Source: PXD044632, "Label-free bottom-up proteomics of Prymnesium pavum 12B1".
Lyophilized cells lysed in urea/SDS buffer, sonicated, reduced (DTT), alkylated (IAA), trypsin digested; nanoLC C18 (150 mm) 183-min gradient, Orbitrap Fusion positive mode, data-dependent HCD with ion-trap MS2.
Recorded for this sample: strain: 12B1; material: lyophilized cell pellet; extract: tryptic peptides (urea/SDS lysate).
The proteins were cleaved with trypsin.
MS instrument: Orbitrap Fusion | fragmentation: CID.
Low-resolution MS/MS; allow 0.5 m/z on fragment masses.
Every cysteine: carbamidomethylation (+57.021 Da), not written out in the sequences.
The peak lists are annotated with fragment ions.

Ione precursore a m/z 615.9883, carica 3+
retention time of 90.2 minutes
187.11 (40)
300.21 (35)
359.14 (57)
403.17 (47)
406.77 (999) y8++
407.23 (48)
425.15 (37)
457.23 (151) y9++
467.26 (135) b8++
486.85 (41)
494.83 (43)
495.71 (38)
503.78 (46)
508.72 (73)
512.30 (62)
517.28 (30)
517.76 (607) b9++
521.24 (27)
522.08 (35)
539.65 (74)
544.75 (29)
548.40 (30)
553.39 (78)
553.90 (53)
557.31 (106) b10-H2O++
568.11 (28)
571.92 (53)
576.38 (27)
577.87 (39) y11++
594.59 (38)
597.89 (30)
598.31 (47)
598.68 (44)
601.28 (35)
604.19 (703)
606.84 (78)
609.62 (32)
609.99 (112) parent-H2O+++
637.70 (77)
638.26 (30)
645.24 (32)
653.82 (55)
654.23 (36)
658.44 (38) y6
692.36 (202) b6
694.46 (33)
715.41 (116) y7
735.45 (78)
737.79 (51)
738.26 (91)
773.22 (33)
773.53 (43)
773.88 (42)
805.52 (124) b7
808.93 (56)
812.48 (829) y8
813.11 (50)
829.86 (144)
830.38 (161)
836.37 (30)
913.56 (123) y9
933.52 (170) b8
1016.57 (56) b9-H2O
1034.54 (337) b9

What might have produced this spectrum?
1. NPFYAVIQTPGANNAIR - 99%